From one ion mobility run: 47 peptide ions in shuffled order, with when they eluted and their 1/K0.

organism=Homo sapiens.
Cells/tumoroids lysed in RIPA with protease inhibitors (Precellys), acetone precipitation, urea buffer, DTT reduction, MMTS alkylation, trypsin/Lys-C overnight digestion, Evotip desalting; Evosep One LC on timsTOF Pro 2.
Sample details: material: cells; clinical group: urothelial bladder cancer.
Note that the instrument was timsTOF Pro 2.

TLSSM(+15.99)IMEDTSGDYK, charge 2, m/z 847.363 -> 1/K0 1.040, RT 26.2 min
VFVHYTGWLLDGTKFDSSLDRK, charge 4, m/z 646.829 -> 1/K0 0.870, RT 33.8 min
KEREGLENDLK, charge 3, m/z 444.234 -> 1/K0 0.757, RT 9.0 min
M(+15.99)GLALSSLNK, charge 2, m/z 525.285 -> 1/K0 0.822, RT 22.4 min
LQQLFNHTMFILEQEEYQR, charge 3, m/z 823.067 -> 1/K0 1.004, RT 36.6 min
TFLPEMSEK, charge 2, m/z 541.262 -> 1/K0 0.833, RT 25.6 min
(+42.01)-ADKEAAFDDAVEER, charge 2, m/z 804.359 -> 1/K0 1.009, RT 22.2 min
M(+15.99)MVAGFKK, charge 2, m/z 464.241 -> 1/K0 0.768, RT 10.3 min
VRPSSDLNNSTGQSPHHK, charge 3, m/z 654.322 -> 1/K0 0.883, RT 5.9 min
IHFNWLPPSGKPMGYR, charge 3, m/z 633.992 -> 1/K0 0.859, RT 30.0 min
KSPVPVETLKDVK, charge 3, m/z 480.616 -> 1/K0 0.778, RT 15.8 min
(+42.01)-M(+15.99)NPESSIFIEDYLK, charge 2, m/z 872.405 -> 1/K0 1.067, RT 41.8 min
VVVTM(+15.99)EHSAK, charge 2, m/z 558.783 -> 1/K0 0.876, RT 6.0 min
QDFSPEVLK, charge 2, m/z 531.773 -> 1/K0 0.834, RT 23.3 min
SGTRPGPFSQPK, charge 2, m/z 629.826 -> 1/K0 0.890, RT 9.9 min
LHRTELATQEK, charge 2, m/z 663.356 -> 1/K0 0.918, RT 6.4 min
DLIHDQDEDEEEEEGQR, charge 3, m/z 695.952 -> 1/K0 0.842, RT 14.2 min
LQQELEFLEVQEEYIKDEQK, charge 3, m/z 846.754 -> 1/K0 1.014, RT 36.2 min
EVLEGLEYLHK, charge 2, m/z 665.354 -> 1/K0 0.955, RT 28.5 min
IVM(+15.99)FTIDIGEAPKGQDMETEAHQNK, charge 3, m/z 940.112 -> 1/K0 1.053, RT 29.8 min
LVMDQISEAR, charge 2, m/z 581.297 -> 1/K0 0.850, RT 21.4 min
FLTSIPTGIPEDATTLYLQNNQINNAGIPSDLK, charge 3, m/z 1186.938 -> 1/K0 1.190, RT 41.4 min
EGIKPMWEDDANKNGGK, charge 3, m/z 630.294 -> 1/K0 0.882, RT 16.3 min
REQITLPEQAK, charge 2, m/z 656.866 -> 1/K0 0.941, RT 14.8 min
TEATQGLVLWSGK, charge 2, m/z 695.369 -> 1/K0 0.955, RT 31.2 min
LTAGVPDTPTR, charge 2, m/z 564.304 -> 1/K0 0.863, RT 14.9 min
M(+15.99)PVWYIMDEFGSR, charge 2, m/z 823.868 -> 1/K0 0.996, RT 40.3 min
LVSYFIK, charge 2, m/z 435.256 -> 1/K0 0.758, RT 27.6 min
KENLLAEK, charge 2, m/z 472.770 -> 1/K0 0.770, RT 9.5 min
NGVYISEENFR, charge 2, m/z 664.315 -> 1/K0 0.922, RT 23.5 min
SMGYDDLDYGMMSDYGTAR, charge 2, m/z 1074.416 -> 1/K0 1.154, RT 33.3 min
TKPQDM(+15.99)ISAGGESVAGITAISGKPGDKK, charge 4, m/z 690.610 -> 1/K0 0.881, RT 19.9 min
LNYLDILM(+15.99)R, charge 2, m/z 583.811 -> 1/K0 0.873, RT 36.6 min
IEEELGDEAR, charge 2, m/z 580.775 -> 1/K0 0.856, RT 13.2 min
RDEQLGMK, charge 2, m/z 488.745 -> 1/K0 0.794, RT 7.7 min
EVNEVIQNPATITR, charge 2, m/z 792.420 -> 1/K0 1.009, RT 23.2 min
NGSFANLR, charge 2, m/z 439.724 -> 1/K0 0.759, RT 15.5 min
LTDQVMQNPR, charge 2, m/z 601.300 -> 1/K0 0.890, RT 13.3 min
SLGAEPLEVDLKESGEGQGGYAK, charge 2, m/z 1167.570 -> 1/K0 1.217, RT 27.2 min
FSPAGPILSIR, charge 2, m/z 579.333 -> 1/K0 0.873, RT 32.7 min
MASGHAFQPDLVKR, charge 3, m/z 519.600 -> 1/K0 0.784, RT 15.0 min
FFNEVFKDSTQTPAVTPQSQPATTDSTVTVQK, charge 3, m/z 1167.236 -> 1/K0 1.110, RT 30.1 min
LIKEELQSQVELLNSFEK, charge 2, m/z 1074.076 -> 1/K0 1.222, RT 35.7 min
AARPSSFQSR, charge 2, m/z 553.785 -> 1/K0 0.830, RT 6.6 min
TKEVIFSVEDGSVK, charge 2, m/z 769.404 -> 1/K0 1.016, RT 23.0 min
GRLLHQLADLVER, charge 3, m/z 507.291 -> 1/K0 0.774, RT 31.2 min
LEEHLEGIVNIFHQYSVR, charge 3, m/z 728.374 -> 1/K0 0.962, RT 36.4 min